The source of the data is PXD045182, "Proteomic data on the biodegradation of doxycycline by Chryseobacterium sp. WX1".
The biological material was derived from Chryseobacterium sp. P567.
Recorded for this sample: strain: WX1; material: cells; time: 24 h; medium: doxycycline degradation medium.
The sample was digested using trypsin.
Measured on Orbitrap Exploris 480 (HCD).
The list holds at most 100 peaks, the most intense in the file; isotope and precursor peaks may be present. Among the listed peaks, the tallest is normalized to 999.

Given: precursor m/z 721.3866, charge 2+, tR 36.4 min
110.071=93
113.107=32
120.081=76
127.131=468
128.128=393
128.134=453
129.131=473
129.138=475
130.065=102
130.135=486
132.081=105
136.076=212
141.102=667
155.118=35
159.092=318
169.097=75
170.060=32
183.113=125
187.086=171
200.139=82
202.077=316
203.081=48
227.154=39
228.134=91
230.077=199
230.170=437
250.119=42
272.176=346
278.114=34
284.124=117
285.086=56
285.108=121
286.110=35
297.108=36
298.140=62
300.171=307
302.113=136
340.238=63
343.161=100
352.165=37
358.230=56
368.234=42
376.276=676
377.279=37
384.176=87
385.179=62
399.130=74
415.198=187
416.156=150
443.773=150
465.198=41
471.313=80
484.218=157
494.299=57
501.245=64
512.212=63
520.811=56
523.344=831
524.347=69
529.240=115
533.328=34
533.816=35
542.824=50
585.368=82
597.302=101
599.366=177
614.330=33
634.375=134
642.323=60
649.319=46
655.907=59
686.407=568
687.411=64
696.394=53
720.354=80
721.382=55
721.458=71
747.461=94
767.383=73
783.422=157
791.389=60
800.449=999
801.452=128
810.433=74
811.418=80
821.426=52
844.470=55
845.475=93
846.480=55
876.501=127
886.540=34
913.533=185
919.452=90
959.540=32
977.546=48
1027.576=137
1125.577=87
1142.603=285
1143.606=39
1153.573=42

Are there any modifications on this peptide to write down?
Yes: a TMT 6/10/11-plex tag on K9.

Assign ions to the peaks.
- 120.081: imm(F)
- 127.131: tag reporter
- 128.128: tag reporter
- 128.134: tag reporter
- 129.131: tag reporter
- 129.138: tag reporter
- 130.135: tag reporter
- 136.076: imm(Y)
- 159.092: imm(W)
- 200.139: int. NI-CO
- 228.134: int. NI
- 230.077: int. DN
- 230.170: tag ion
- 250.119: int. NY-CO
- 272.176: a2
- 278.114: int. NY
- 300.171: b2
- 302.113: int. WD
- 343.161: int. DNI
- 376.276: y1
- 377.279: y1 iso1
- 415.198: b3
- 416.156: int. WDN
- 501.245: a4
- 512.212: b4-NH3
- 523.344: y2
- 524.347: y2 iso1
- 529.240: b4
- 614.330: a5
- 642.323: b5
- 686.407: y3
- 687.411: y3 iso1
- 721.382: p++
- 783.422: y4-NH3
- 800.449: y4
- 801.452: y4 iso1
- 913.533: y5
- 1027.576: y6
- 1125.577: y7-NH3
- 1142.603: y7
- 1143.606: y7 iso1

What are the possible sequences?
  LWDNINYFK(tmt) | 0.99

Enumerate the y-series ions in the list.
y1, y2, y3, y4, y5, y6 and y7.

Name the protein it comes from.
2-amino-3-ketobutyrate CoA ligase (AOB46_10335, A0A0N0ZUH4, Chryseobacterium indologenes), residues 321 to 329; the same sequence is also encoded elsewhere (other genes: 1).